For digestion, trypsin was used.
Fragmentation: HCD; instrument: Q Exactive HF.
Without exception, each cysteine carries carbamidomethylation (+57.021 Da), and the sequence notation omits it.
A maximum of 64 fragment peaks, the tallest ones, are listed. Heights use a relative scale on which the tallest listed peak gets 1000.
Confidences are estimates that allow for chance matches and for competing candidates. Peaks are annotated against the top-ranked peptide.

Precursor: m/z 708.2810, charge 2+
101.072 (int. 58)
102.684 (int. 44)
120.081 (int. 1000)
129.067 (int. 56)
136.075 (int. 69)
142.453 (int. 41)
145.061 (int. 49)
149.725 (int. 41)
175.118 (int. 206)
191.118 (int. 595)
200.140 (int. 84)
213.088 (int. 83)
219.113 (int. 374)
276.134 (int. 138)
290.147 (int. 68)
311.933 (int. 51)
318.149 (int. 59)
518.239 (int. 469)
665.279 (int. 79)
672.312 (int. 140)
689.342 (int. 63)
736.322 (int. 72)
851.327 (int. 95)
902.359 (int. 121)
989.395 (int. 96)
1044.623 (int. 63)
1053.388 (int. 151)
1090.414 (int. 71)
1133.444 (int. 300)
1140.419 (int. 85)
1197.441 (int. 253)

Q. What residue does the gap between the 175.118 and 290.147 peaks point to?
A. The peaks are 115.029 apart, matching aspartate (D) with residue mass 115.027.

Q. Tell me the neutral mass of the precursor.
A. M = (m/z − 1.00728) × 2 = 1414.547 Da.

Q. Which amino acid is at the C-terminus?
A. R, that is, arginine.

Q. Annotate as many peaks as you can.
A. y1 (175.118) | y2 (290.147) | y4 (518.239) | y5 (665.279) | y6 (736.322) | y7 (851.327) | y9 (1053.388) | y10 (1140.419) | y11 (1197.441) | b2 (219.113) | b3 (276.134) | y6-CH4SO (672.312) | y8-CH4SO (902.359) | y9-CH4SO (989.395) | y11-CH4SO (1133.444) | a2 (191.118) | int AG-CO (101.072) | int AG (129.067) | int GS (145.061) | imm. F (120.081)

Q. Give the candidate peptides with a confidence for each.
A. FAGSSDDAM[Oxidation]PMDR - 98%

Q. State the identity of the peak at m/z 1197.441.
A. At m/z 1197.441: y11, corresponding to the last 11 residues (GSSDDAMPMDR), charge 1+.

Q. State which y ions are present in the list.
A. y1, y2, y4, y5, y6, y7, y9, y10 and y11.